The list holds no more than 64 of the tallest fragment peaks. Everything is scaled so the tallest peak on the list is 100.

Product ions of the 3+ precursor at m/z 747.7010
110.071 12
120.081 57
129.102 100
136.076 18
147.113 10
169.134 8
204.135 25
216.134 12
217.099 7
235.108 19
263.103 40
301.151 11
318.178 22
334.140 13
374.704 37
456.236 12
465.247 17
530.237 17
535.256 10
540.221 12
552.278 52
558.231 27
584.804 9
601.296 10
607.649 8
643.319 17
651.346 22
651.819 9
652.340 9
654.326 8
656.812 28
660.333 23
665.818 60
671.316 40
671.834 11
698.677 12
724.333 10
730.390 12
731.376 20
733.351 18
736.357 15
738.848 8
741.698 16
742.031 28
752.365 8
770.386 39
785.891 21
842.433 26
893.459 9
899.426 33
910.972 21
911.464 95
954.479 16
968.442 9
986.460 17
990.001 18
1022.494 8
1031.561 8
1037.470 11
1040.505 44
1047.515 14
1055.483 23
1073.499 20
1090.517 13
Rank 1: FDASHLVESSKEYPVSFNGK
ID confidence: 0.99
Elemental formula: C101H149N25O33
Error: +2.8 ppm
Bond coverage: 19 of 19
Species: Cellulophaga lytica
Neutral mass: 2240.081 Da
Residues the ladder does not order: none
Interpreted peaks:
y1: 147.113
y2: 204.135
y3: 318.178
y4: 465.247
y5: 552.278
y6: 651.346
y7^2: 374.704
y8: 911.464
y8^2: 456.236
y9: 1040.505
y10^2: 584.804
y12^2: 671.834
y13^2: 736.357
y14^2: 785.891
y15^2: 842.433
y16^2: 910.972
y17^2: 954.479
y18^2: 990.001
y18^3: 660.333
y19^2: 1047.515
y19^3: 698.677
b2: 263.103
b3: 334.140
b5: 558.231
b6: 671.316
b7: 770.386
b8: 899.426
b9: 986.460
b10: 1073.499
b11^2: 601.296
b12^2: 665.818
y1-H2O: 129.102
y3-NH3: 301.151
y5-NH3: 535.256
y7-H2O: 730.390
y7-NH3: 731.376
y8-H2O: 893.459
y9-H2O: 1022.494
b5-H2O: 540.221
b9-H2O: 968.442
b10-H2O: 1055.483
b12-H2O^2: 656.812
a2: 235.108
a5: 530.237
a6: 643.319
p-H2O^3: 741.698
p-NH3^3: 742.031
int. SK: 216.134
Imm-H: 110.071
Imm-F: 120.081
Imm-Y: 136.076

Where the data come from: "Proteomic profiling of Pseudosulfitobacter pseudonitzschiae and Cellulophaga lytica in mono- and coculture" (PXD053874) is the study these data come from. The study's record names Cellulophaga lytica and Pseudosulfitobacter pseudonitzschiae. Conditions of this sample: material: cells from agar colonies; medium: RMAR agar (1.2% agar). The digesting enzyme was trypsin. Measured on Orbitrap Exploris 480 (HCD).